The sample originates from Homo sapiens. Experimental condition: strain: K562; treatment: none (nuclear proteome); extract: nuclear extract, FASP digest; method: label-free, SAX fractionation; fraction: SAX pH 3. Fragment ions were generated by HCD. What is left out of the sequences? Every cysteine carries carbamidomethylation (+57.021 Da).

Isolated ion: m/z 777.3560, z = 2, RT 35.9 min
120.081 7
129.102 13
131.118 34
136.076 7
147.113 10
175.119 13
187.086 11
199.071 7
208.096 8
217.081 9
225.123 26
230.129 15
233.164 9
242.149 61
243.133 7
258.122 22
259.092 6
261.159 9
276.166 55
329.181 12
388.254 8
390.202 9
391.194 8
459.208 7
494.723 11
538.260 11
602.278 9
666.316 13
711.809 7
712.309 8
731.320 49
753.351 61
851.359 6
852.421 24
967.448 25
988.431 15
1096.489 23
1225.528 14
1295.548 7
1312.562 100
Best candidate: LQSEEDVSQFDTR 99%
Calculated mass: 1552.7005 Da; Explained intensity: 65%; Cleavages seen: 11 of 12; Protein: Ribosomal protein S6 kinase beta-2 (RPS6KB2, Q9UBS0); Protein positions: 349-361; Taxon: Homo sapiens; Order not fixed by the main ion series: L1-Q2
Peak labels: 120.081 [immonium F]; 175.119 [y1]; 199.071 [int. SE-H2O]; 217.081 [int. SE]; 225.123 [b2-NH3]; 242.149 [b2]; 259.092 [int. EE]; 276.166 [y2]; 329.181 [b3]; 391.194 [y3]; 538.260 [y4]; 666.316 [y5]; 711.809 [y12-H2O²⁺]; 712.309 [y12-H2O²⁺ isotope]; 753.351 [y6]; 852.421 [y7]; 967.448 [y8]; 1096.489 [y9]; 1225.528 [y10]; 1312.562 [y11]